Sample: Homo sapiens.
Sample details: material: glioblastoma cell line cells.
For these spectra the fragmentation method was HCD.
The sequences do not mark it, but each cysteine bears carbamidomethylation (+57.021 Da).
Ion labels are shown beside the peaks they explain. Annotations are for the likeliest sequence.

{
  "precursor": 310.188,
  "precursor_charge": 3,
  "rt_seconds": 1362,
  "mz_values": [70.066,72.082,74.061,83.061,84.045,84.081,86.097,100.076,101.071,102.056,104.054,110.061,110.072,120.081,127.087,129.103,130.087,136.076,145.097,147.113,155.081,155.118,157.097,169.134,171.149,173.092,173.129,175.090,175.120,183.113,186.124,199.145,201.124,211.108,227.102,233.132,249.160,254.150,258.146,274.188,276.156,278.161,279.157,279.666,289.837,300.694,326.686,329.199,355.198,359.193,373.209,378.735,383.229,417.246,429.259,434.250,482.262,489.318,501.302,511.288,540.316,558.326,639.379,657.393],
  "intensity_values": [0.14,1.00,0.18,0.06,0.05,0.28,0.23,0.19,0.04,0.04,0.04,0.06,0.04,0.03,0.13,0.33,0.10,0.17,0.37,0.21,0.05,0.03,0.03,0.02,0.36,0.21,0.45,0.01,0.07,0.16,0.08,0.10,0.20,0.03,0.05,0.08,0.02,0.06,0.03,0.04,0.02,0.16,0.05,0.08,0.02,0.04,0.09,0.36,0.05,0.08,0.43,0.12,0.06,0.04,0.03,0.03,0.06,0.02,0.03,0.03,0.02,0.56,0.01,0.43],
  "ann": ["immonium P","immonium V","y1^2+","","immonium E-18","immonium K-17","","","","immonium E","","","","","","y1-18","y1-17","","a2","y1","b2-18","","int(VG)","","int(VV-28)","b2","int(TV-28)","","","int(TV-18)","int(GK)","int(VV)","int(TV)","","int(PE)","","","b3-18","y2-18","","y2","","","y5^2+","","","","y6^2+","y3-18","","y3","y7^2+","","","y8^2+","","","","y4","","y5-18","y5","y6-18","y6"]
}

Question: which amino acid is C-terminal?
K = lysine.

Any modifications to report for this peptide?
No modifications to list.

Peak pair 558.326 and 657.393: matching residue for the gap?
Gap of 99.067 observed, consistent with residue mass 99.068 for valine (V).

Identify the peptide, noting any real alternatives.
- ATVVGKPEK (99%)

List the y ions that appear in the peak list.
y1, y2, y3, y4, y5, y6, y7 and y8.

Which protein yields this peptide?
Haloacid dehalogenase-like hydrolase domain-containing protein 2 (HDHD2, Q9H0R4), residues 174 to 182.

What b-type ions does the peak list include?
b2.

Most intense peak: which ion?
You are looking at immonium V at m/z 72.082, which corresponds to the immonium ion of valine.